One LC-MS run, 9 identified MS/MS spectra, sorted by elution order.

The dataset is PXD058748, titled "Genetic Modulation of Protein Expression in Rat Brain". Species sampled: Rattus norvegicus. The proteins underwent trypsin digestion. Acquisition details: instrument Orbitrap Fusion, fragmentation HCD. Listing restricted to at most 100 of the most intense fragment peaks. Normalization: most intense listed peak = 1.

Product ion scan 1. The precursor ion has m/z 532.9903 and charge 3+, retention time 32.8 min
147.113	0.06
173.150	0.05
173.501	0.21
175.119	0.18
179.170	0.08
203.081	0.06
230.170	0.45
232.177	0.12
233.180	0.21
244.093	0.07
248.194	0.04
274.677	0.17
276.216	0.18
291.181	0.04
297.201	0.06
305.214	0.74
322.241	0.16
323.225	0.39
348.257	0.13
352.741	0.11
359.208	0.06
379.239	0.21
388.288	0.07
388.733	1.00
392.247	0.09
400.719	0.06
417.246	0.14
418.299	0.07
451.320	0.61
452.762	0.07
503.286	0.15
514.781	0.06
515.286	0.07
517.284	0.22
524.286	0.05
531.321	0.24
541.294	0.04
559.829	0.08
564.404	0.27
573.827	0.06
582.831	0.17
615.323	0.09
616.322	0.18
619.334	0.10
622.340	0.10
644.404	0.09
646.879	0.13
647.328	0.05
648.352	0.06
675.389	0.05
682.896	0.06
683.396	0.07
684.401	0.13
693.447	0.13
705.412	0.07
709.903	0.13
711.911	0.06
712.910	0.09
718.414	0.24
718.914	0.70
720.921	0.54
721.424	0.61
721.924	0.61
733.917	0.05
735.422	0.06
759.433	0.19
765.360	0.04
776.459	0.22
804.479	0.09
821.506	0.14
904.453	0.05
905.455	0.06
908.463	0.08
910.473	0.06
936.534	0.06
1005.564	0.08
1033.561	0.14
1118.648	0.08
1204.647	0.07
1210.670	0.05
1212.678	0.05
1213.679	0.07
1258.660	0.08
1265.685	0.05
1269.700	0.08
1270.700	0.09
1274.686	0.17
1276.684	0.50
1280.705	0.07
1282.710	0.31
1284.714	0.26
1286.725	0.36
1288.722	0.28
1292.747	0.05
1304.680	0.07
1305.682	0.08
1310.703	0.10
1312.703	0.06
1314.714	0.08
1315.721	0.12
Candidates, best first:
#1 (+304.21)-SRLDQELK(+304.21) (prob. 99%)
Peak assignments: 451.320 y1 | 564.404 y2 | 693.447 y3 | 821.506 y4 | 936.534 y5 | 392.247 b1 | 274.677 b2++ | 776.459 b4 | 388.733 b4++ | 452.762 b5++ | 1033.561 b6 | 517.284 b6++ | 573.827 b7++ | 804.479 y4-NH3 | 531.321 b2-NH3 | 644.404 b3-NH3 | 759.433 b4-NH3 | 1005.564 a6 | 305.214 tag ion

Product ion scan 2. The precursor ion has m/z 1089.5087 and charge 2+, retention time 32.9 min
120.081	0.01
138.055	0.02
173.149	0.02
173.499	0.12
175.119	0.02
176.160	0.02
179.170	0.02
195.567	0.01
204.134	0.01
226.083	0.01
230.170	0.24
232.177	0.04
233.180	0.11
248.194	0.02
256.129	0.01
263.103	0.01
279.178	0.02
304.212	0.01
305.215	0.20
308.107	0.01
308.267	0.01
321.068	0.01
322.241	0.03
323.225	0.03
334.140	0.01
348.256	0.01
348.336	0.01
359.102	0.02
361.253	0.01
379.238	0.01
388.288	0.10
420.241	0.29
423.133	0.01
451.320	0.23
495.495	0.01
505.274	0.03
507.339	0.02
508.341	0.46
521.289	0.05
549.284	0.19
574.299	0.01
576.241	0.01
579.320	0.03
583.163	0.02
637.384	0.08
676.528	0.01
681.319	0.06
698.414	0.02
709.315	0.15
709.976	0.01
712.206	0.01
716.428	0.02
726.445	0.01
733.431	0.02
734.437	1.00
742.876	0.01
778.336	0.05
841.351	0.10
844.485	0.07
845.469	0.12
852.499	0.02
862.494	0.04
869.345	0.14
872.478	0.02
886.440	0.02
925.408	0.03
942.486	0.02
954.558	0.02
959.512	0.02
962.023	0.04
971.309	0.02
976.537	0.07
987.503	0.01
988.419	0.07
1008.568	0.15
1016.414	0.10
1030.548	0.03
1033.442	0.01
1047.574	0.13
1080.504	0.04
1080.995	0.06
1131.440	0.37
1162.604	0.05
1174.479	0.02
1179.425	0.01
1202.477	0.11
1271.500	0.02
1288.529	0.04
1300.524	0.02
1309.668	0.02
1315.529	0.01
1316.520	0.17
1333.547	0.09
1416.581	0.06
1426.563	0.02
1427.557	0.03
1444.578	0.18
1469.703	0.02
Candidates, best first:
#1 (+304.21)-DEC(+57.02)C(+57.02)FDANQPEGK(+304.21) (prob. 99%)
Peak assignments: 451.320 y1 | 508.341 y2 | 637.384 y3 | 734.437 y4 | 862.494 y5 | 976.537 y6 | 1047.574 y7 | 1162.604 y8 | 1309.668 y9 | 1469.703 y10 | 420.241 b1 | 549.284 b2 | 709.315 b3 | 869.345 b4 | 1016.414 b5 | 1131.440 b6 | 1202.477 b7 | 1316.520 b8 | 1444.578 b9 | 716.428 y4-H2O | 844.485 y5-H2O | 845.469 y5-NH3 | 959.512 y6-NH3 | 1030.548 y7-NH3 | 1426.563 b9-H2O | 1427.557 b9-NH3 | 521.289 a2 | 681.319 a3 | 841.351 a4 | 988.419 a5 | 1174.479 a7 | 1288.529 a8 | 1416.581 a9 | 1080.504 parent-H2O++ | 1080.995 parent-NH3++ | 263.103 int(FD) | 308.107 int(C(+57.02)F) | 321.068 int(C(+57.02)C(+57.02)) | 334.140 int(FDA) | 423.133 int(C(+57.02)FD) | 583.163 int(C(+57.02)C(+57.02)FD) | 120.081 immonium F | 305.215 tag ion

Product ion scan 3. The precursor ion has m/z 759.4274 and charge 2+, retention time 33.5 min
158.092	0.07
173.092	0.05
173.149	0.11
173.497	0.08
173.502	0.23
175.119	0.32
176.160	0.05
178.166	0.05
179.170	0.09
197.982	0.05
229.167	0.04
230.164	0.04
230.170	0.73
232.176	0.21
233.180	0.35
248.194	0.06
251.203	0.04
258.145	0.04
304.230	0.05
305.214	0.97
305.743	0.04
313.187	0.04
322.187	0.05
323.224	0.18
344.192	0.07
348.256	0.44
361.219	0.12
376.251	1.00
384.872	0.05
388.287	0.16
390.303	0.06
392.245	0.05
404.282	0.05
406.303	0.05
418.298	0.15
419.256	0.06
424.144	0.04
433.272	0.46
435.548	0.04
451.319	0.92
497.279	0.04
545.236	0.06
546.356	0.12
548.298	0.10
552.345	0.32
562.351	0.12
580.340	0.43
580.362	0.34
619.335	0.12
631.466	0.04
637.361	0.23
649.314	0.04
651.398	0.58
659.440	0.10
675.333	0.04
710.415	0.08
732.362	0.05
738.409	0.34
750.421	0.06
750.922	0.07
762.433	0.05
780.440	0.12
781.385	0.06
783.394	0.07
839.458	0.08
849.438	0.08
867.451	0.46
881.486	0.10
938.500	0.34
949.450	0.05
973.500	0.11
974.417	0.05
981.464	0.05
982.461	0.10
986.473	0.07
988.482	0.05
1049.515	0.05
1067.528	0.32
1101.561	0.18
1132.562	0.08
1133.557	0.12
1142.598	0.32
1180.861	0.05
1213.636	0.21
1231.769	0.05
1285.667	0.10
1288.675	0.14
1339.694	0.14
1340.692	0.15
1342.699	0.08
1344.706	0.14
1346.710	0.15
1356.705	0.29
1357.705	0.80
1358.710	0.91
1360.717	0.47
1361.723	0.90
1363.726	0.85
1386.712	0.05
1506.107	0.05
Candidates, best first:
#1 (+304.21)-AGFGTEAEK(+304.21) (prob. 99%)
Peak assignments: 451.319 y1 | 580.362 y2 | 651.398 y3 | 780.440 y4 | 881.486 y5 | 1142.598 y8 | 376.251 b1 | 433.272 b2 | 580.340 b3 | 637.361 b4 | 738.409 b5 | 867.451 b6 | 1067.528 b8 | 562.351 y2-H2O | 762.433 y4-H2O | 849.438 b6-H2O | 1049.515 b8-H2O | 348.256 a1 | 552.345 a3 | 710.415 a5 | 839.458 a6 | 750.421 parent-H2O++ | 305.214 tag ion | 750.922 parent-H2O++ isotope
Likely interfering peptide: (+304.21)-LQLQNQESVR, charge 2, m/z 759.93; its peaks: 175.119 y1 | 361.219 y3 | 546.356 b2 | 659.440 b3 | 732.362 y6 | 973.500 y8 | 1101.561 y9

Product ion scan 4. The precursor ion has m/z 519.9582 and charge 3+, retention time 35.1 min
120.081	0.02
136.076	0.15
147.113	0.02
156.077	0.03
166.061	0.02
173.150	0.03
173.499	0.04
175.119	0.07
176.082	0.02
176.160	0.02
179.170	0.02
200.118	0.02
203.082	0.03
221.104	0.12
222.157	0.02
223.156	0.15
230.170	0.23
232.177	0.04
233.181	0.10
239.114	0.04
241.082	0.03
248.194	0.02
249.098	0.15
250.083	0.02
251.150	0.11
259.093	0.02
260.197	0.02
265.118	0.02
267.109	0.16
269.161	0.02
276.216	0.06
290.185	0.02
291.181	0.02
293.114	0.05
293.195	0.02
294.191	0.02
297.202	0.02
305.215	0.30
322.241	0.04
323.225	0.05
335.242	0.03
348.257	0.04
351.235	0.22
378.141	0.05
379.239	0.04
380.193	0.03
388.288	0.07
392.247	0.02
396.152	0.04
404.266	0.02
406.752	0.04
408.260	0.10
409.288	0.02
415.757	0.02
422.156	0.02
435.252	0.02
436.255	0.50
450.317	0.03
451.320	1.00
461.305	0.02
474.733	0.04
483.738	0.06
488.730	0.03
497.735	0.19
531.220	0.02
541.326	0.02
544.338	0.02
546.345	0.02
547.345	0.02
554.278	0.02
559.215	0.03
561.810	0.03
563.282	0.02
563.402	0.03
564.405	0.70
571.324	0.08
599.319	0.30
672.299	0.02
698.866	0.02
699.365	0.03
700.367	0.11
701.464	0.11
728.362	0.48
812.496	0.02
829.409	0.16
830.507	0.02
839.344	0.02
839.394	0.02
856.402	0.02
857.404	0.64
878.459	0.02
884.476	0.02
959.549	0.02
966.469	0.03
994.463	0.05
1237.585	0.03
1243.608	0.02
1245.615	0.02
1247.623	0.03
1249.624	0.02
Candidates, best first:
#1 (+304.21)-MYEEHLK(+304.21) (prob. 99%)
Peak assignments: 451.320 y1 | 564.405 y2 | 701.464 y3 | 351.235 y3++ | 830.507 y4 | 415.757 y4++ | 959.549 y5 | 561.810 y6++ | 436.255 b1 | 599.319 b2 | 728.362 b3 | 857.404 b4 | 994.463 b5 | 497.735 b5++ | 554.278 b6++ | 812.496 y4-H2O | 406.752 y4-H2O++ | 839.394 b4-H2O | 488.730 b5-H2O++ | 408.260 a1 | 571.324 a2 | 700.367 a3 | 829.409 a4 | 966.469 a5 | 223.156 int(HL-CO) | 239.114 int(EH-CO) | 241.082 int(EE-H2O) | 249.098 int(EH-H2O) | 251.150 int(HL) | 259.093 int(EE) | 265.118 int(YE-CO) | 267.109 int(EH) | 293.114 int(YE) | 378.141 int(EEH-H2O) | 380.193 int(EHL) | 396.152 int(EEH) | 422.156 int(YEE) | 559.215 int(YEEH) | 136.076 immonium Y | 305.215 tag ion

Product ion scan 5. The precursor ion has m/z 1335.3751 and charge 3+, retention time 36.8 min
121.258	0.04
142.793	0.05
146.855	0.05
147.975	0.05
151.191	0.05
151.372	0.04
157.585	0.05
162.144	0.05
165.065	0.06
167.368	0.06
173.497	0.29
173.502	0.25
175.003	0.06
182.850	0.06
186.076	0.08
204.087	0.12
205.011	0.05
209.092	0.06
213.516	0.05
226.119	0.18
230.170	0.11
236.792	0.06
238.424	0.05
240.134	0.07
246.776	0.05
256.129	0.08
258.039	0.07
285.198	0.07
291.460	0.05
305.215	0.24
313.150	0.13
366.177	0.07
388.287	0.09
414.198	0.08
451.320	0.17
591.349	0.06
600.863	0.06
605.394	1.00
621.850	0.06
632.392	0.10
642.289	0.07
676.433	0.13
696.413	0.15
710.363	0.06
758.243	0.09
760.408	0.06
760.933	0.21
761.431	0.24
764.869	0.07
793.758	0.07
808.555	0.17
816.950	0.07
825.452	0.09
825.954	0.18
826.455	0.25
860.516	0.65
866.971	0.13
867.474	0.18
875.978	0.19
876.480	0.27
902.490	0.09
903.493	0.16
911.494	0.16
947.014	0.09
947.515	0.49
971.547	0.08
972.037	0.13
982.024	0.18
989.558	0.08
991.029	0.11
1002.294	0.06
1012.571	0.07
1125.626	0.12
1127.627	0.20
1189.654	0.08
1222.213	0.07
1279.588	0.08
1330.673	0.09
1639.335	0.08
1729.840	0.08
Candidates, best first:
#1 (+304.21)-AK(+304.21)PAAQSEEETAASPAASPTPQSAQEPSAPGK(+304.21) (prob. 90%)
Peak assignments: 451.320 y1 | 605.394 y3 | 676.433 y4 | 860.516 y6 | 989.558 y7 | 808.555 b2 | 696.413 b8++ | 760.933 b9++ | 825.452 b10++ | 875.978 b11++ | 911.494 b12++ | 947.014 b13++ | 971.547 y7-H2O | 866.971 b11-H2O++ | 902.490 b12-H2O++ | 982.024 b14-NH3++ | 226.119 int(APG) | 240.134 int(PAA) | 256.129 int(ASP) | 313.150 int(PQS) | 414.198 int(TPQS) | 305.215 tag ion | 761.431 b9++ isotope | 825.954 b10++ isotope | 826.455 b10++ 2nd isotope | 867.474 b11-H2O++ isotope | 876.480 b11++ isotope

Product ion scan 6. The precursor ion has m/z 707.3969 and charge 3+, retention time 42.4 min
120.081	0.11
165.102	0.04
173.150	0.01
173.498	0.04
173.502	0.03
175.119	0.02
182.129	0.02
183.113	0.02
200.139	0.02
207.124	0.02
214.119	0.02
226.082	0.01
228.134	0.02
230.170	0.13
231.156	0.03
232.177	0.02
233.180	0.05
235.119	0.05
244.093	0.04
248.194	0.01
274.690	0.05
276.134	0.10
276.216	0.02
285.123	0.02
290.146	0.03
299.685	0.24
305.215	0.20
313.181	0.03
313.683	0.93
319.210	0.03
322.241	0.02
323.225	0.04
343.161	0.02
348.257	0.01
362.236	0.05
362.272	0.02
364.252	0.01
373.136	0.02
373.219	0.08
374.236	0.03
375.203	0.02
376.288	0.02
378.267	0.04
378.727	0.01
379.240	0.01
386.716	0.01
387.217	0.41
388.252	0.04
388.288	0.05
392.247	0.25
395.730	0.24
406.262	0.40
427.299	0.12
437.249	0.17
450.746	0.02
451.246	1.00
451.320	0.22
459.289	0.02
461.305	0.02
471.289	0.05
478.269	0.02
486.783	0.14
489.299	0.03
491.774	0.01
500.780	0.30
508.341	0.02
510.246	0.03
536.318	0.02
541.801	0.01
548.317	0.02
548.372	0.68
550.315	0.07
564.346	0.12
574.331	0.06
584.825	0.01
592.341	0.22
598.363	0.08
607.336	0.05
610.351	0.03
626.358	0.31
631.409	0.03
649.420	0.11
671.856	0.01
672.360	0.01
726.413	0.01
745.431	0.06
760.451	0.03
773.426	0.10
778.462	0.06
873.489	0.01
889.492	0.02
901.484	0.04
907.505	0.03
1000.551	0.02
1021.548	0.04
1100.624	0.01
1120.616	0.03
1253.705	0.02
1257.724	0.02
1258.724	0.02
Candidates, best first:
#1 (+304.21)-SPHFQVVNEETPK(+304.21) (prob. 90%)
Peak assignments: 451.320 y1 | 548.372 y2 | 274.690 y2++ | 649.420 y3 | 778.462 y4 | 907.505 y5 | 1021.548 y6 | 1120.616 y7 | 610.351 y8++ | 392.247 b1 | 489.299 b2 | 626.358 b3 | 313.683 b3++ | 773.426 b4 | 387.217 b4++ | 901.484 b5 | 451.246 b5++ | 1000.551 b6 | 500.780 b6++ | 550.315 b7++ | 607.336 b8++ | 671.856 b9++ | 631.409 y3-H2O | 760.451 y4-H2O | 889.492 y5-H2O | 471.289 b2-H2O | 491.774 b6-H2O++ | 541.801 b7-NH3++ | 364.252 a1 | 461.305 a2 | 598.363 a3 | 745.431 a4 | 873.489 a5 | 200.139 int(QV-CO) | 207.124 int(PH-CO) | 214.119 int(VN) | 226.082 int(NE-H2O) | 228.134 int(QV) | 235.119 int(PH) | 244.093 int(NE) | 276.134 int(FQ) | 343.161 int(VNE) | 373.136 int(NEE) | 375.203 int(FQV) | 510.246 int(PHFQ) | 120.081 immonium F | 305.215 tag ion | 672.360 b9++ isotope

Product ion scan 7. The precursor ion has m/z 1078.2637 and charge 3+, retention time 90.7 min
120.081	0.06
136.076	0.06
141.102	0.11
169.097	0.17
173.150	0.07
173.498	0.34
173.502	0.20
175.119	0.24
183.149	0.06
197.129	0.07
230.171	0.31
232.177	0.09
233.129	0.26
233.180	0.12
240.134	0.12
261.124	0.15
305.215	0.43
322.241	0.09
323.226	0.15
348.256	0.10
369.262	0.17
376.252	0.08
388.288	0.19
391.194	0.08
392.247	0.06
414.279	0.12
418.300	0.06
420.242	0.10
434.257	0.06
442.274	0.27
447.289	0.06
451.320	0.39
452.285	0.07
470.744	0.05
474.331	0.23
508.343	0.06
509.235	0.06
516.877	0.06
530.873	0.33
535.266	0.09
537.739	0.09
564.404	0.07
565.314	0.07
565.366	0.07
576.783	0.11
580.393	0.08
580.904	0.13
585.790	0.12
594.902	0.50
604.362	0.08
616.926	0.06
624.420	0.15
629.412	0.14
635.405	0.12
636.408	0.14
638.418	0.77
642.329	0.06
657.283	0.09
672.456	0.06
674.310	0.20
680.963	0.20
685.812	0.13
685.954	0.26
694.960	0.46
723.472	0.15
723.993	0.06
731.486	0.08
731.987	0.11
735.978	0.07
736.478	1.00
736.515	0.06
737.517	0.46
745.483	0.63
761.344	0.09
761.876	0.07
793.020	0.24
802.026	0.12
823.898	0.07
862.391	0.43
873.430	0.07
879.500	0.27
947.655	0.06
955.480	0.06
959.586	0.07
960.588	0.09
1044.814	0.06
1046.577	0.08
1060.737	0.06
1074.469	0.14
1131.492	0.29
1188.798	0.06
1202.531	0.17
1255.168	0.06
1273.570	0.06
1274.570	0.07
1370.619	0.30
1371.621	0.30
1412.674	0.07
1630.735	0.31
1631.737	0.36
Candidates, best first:
#1 (+304.21)-K(+304.21)PLLQSLTLPYPAAGPDTSPGESER (prob. 99%)
Peak assignments: 175.119 y1 | 391.194 y3 | 674.310 y6 | 761.344 y7 | 862.391 y8 | 1074.469 y10 | 537.739 y10++ | 1131.492 y11 | 1202.531 y12 | 1273.570 y13 | 1370.619 y14 | 685.812 y14++ | 1630.735 y16 | 737.517 b1 | 369.262 b1++ | 947.655 b3 | 474.331 b3++ | 1060.737 b4 | 530.873 b4++ | 1188.798 b5 | 594.902 b5++ | 638.418 b6++ | 694.960 b7++ | 745.483 b8++ | 802.026 b9++ | 657.283 y6-NH3 | 629.412 b6-H2O++ | 685.954 b7-H2O++ | 736.478 b8-H2O++ | 793.020 b9-H2O++ | 141.102 int(PA-CO) | 169.097 int(PA) | 233.129 int(PY-CO) | 240.134 int(PAA) | 261.124 int(PY) | 452.285 int(PLLQ) | 509.235 int(PAAGPD) | 136.076 immonium Y | 305.215 tag ion | 1274.570 y13 isotope | 1371.621 y14 isotope | 1631.737 y16 isotope

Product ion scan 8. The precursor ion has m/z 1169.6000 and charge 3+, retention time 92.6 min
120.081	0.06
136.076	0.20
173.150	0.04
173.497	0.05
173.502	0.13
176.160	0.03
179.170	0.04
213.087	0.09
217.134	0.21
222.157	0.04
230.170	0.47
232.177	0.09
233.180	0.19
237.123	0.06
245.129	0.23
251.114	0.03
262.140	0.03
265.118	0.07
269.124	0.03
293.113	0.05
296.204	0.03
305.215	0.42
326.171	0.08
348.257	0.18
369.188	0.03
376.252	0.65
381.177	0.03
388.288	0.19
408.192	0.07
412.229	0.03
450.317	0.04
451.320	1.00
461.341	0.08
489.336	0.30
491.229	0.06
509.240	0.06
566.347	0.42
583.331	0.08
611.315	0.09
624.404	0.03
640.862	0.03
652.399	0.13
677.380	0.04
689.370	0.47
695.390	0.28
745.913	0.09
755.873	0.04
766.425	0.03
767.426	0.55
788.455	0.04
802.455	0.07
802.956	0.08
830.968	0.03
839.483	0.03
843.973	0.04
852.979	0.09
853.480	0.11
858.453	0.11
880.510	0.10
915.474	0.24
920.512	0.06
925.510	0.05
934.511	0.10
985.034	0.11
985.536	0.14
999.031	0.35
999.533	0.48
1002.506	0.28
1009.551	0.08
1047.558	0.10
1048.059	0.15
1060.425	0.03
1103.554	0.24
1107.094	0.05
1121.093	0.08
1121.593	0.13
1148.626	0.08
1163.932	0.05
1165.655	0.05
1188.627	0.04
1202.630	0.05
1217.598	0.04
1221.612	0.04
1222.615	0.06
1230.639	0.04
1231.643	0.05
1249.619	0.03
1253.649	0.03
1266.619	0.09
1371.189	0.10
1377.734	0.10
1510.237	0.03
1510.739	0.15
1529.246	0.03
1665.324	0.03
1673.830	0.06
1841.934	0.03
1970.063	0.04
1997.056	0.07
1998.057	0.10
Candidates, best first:
#1 (+304.21)-AIYDIERPDLITYEPFYTSGYEDK(+304.21) (prob. 99%)
Peak assignments: 451.320 y1 | 566.347 y2 | 695.390 y3 | 858.453 y4 | 915.474 y5 | 1002.506 y6 | 1103.554 y7 | 1266.619 y8 | 1510.739 y10 | 755.873 y10++ | 1249.619 y18++ | 376.252 b1 | 489.336 b2 | 652.399 b3 | 767.426 b4 | 880.510 b5 | 1009.551 b6 | 1165.655 b7 | 583.331 b7++ | 1377.734 b9 | 689.370 b9++ | 745.913 b10++ | 802.455 b11++ | 852.979 b12++ | 934.511 b13++ | 1997.056 b14 | 999.031 b14++ | 1047.558 b15++ | 1121.093 b16++ | 1202.630 b17++ | 677.380 y3-H2O | 1148.626 b7-NH3 | 843.973 b12-H2O++ | 925.510 b13-H2O++ | 348.257 a1 | 461.341 a2 | 624.404 a3 | 1163.932 parent-NH3+++ | 213.087 int(PD) | 217.134 int(PF-CO) | 237.123 int(TY-CO) | 245.129 int(PF) | 265.118 int(TY) | 293.113 int(YE) | 326.171 int(PDL) | 369.188 int(RPD) | 408.192 int(PFY) | 509.240 int(PFYT) | 120.081 immonium F | 136.076 immonium Y | 305.215 tag ion | 802.956 b11++ isotope | 853.480 b12++ isotope | 999.533 b14++ isotope | 1048.059 b15++ isotope | 1121.593 b16++ isotope | 1998.057 b14 isotope

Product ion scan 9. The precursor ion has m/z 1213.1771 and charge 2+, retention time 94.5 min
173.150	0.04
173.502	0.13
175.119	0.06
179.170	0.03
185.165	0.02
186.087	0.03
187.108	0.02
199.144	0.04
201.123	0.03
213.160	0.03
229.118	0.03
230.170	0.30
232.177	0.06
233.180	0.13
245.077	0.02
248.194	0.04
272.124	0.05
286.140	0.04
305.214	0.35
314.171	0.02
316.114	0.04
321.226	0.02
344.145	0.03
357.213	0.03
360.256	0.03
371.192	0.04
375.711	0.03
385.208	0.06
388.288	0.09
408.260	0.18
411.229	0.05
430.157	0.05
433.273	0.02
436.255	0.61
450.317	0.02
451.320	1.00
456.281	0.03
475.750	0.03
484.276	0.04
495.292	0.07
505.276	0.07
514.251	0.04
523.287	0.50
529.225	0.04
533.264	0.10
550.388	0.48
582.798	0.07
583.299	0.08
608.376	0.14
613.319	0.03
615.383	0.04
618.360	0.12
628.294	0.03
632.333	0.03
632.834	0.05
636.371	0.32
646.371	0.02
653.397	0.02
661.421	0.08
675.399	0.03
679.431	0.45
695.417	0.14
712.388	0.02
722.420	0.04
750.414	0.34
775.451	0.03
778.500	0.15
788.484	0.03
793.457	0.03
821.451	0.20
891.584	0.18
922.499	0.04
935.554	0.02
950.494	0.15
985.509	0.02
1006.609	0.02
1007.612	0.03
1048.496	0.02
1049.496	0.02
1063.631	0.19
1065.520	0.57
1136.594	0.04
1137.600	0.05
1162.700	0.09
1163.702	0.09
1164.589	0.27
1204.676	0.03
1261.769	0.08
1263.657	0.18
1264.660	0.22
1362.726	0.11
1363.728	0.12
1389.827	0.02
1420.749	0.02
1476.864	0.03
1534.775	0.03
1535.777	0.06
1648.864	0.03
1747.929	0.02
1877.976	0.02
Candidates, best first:
#1 (+304.21)-MSINAEDVVVGDLVEVK(+304.21) (prob. 99%)
Peak assignments: 451.320 y1 | 550.388 y2 | 679.431 y3 | 778.500 y4 | 891.584 y5 | 1006.609 y6 | 1063.631 y7 | 1162.700 y8 | 1261.769 y9 | 436.255 b1 | 523.287 b2 | 636.371 b3 | 750.414 b4 | 821.451 b5 | 950.494 b6 | 1065.520 b7 | 1164.589 b8 | 1263.657 b9 | 1362.726 b10 | 1534.775 b12 | 661.421 y3-H2O | 505.276 b2-H2O | 618.360 b3-H2O | 1048.496 b7-NH3 | 408.260 a1 | 495.292 a2 | 608.376 a3 | 722.420 a4 | 793.457 a5 | 922.499 a6 | 1136.594 a8 | 1204.676 parent-NH3++ | 185.165 int(LV-CO) | 186.087 int(NA) | 199.144 int(VV) | 201.123 int(SI) | 213.160 int(LV) | 229.118 int(DL) | 245.077 int(ED) | 272.124 int(VGD) | 286.140 int(GDL) | 314.171 int(DVV) | 316.114 int(AED) | 344.145 int(EDV) | 371.192 int(VVGD) | 385.208 int(VGDL) | 430.157 int(NAED) | 305.214 tag ion | 1049.496 b7-NH3 isotope | 1137.600 a8 isotope | 1163.702 y8 isotope | 1264.660 b9 isotope | 1363.728 b10 isotope